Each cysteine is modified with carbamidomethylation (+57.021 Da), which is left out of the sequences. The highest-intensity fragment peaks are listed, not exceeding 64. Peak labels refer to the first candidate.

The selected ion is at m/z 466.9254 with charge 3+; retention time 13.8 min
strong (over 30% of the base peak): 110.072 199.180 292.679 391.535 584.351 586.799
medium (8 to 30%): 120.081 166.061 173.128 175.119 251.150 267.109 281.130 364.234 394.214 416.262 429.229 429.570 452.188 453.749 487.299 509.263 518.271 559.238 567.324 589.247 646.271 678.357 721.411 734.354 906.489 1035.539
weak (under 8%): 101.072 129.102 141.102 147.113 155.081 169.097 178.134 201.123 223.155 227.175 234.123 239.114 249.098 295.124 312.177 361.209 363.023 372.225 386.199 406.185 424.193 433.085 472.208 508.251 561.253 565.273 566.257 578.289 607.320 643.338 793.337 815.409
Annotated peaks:
imm Q 101.072
imm H 110.072
int. PA-CO 141.102
int. PA 169.097
y1 175.119
a2 199.180
int. LH-CO 223.155
b2 227.175
int. HE-CO 239.114
int. HE-H2O 249.098
int. LH 251.150
int. HE 267.109
y5 2+ 292.679
y6 2+ 361.209
b3 364.234
y10 3+ 391.535
y3 416.262
y11 3+ 429.229
int. HEGQ 452.188
y8 2+ 453.749
y4 487.299
y9-H2O 2+ 509.263
y9 2+ 518.271
y5-NH3 567.324
y10-NH3 2+ 578.289
y5 584.351
y10 2+ 586.799
y11 2+ 643.338
b6 678.357
y6 721.411
b7 815.409
y8 906.489
y9 1035.539
Interpretation: LLHEGQHPAQLR, secure, 99%
Modified residues: none
Chemical formula: C61H99N21O17
Mass error: +1.1 ppm
Bonds covered: 9 of 11
Source protein: Pyrroline-5-carboxylate reductase 3 (PYCR3, Q53H96)
Protein positions: 220-231
Precursor neutral mass: 1397.754 Da

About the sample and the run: Biological source: Homo sapiens. The sample: run type: fraction series; strain: Hep3B; material: cells; health: hepatocellular carcinoma; method: Q Exactive, data-dependent LC-MS/MS; fraction: fraction 5. Fragmentation used: HCD.